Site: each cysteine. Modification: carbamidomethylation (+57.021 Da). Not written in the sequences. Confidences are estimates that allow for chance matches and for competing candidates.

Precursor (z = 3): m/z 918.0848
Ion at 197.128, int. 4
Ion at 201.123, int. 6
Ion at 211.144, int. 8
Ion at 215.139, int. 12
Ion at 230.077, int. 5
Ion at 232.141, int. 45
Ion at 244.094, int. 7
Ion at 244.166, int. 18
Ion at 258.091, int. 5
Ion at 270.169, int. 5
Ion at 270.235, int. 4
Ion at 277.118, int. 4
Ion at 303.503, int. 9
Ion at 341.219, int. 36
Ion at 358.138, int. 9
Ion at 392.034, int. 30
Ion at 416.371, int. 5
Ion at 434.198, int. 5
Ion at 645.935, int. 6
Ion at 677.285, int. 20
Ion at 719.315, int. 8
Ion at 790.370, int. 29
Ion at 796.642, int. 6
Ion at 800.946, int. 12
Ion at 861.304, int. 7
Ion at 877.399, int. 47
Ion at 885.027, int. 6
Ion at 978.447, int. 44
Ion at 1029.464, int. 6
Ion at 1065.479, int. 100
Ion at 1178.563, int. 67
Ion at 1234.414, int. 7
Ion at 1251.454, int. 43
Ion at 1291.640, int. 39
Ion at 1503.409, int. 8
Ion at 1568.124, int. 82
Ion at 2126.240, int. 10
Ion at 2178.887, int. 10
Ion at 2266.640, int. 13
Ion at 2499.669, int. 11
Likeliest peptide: NDQDSWDFENPLLLSTSLNESDGR
Reliability: 0.99
Other contenders: none
PTMs: none
Organism: Schistosoma mansoni
Precursor neutral mass: 2751.233 Da
Stretches of unproven order: N1-D2, D4-D7, F8-N10, P11-L12, N19-E20, S21-D22, G23-R24
Labelled peaks: 232.141 (y2), 434.198 (y4), 677.285 (y6), 790.370 (y7), 877.399 (y8), 978.447 (y9), 1065.479 (y10), 1178.563 (y11), 1291.640 (y12), 230.077 (b2), 358.138 (b3), 861.304 (b7), 1251.454 (b10), 201.123 (int LS), 211.144 (int PL), 244.094 (int DQ), 277.118 (int FE)

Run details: Sample source (organism): Schistosoma mansoni. Conditions of this sample: material: esophageal fragment; time: adult, 45 days after mouse infection. The peptides result from digestion with trypsin.